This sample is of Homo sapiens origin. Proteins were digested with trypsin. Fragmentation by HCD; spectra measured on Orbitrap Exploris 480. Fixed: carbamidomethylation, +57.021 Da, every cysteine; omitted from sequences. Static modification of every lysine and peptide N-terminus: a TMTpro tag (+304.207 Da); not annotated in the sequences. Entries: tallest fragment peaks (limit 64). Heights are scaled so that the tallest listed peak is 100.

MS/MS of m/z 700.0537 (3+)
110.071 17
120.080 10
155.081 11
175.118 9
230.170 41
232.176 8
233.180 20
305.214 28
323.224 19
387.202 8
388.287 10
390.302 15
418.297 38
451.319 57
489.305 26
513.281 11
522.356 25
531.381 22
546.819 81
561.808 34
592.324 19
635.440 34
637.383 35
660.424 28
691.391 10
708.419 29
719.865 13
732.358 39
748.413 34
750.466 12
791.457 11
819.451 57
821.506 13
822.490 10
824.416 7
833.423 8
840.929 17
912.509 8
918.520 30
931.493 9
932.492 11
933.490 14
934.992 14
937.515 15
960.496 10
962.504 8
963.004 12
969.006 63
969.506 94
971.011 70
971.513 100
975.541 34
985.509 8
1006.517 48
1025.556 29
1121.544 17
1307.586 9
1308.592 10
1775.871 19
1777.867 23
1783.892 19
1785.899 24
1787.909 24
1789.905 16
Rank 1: LLECADDRADLAK
Assignment confidence: very high
PTMs: only the fixed ones
Calculated mass: 2097.1385 Da
Error: +0.4 ppm
Share of listed intensity explained: 32%
Cleavages seen: 10 of 12
Fragment ions: 546.82 = y7++, 451.32 = y1, 1006.52 = b6, 732.36 = b10++, 418.30 = b1, 635.44 = y3, 305.21 = tag ion, 660.42 = b3, 489.31 = y6++, 522.36 = y2, 531.38 = b2, 840.93 = y12++, 1121.54 = b7, 390.30 = a1, 821.51 = y5, 719.87 = y10++, 750.47 = y4, 824.42 = b12++